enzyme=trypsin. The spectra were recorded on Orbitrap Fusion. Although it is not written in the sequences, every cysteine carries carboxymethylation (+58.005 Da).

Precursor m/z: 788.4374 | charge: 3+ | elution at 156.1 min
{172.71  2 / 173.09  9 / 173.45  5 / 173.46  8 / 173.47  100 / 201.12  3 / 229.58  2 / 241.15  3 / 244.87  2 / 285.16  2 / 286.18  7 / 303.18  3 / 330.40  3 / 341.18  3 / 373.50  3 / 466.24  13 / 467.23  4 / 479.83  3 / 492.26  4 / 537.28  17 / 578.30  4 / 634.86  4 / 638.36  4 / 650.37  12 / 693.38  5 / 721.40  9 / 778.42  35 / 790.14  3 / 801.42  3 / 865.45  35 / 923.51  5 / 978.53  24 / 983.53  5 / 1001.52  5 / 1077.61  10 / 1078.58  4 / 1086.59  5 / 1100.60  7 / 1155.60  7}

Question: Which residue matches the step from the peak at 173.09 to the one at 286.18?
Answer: Subtraction gives 113.09, which matches the residue mass of leucine or isoleucine (L/I) (113.08).

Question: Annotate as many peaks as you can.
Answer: 778.42 y(8), 865.45 y(9), 978.53 y(10), 537.28 y(5), 466.24 y(4), 650.37 y(6), 1077.61 y(11), 173.09 b(2), 721.40 y(7), 1155.60 b(12)-H2O, 286.18 b(3), 693.38 y(21)+++, 923.51 b(10), 1086.59 b(11), 303.18 y(3), 201.12 SL internal

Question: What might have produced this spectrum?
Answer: TALPAAEVGLYSLVLSGALAYAGR
Conf.: almost certain, 99%